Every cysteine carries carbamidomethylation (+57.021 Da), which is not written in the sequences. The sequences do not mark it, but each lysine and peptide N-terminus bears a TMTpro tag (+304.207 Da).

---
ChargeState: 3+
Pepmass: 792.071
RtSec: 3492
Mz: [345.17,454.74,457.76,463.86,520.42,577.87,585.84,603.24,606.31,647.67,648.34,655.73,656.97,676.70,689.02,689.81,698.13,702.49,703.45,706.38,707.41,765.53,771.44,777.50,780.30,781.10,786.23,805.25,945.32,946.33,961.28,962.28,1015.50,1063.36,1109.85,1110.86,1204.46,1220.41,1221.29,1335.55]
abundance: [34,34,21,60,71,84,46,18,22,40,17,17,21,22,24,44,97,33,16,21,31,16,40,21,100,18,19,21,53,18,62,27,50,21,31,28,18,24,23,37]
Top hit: NALVSHLDGTTP[+15.9949]VCEDIGR (confidence 0.50)
Peak assignments:
y3	345.17
b6(2+)	463.86
b7(2+)	520.42
b8(2+)	577.87
b3	603.24
b9(2+)	606.31
b10-NH3(2+) or b10-H2O(2+)	648.34
b10(2+)	656.97
b4	702.49
b4 isotope	703.45
b11(2+)	707.41
b5-H2O	771.44
precursor-H2O(3+)	786.23
y8	961.28
y8 isotope	962.28
b16(2+)	1015.50
b17-H2O(2+) or b17-NH3(2+)	1063.36
y11	1220.41
y11 isotope	1221.29
y12	1335.55

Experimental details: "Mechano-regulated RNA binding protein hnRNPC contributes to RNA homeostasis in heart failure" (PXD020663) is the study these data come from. Sample organism: Homo sapiens. Enzymatic digestion was performed using trypsin. Peptides were fragmented with CID and the spectra were recorded on Orbitrap Fusion Lumos. The fragment scans are low resolution (about ±0.5 m/z).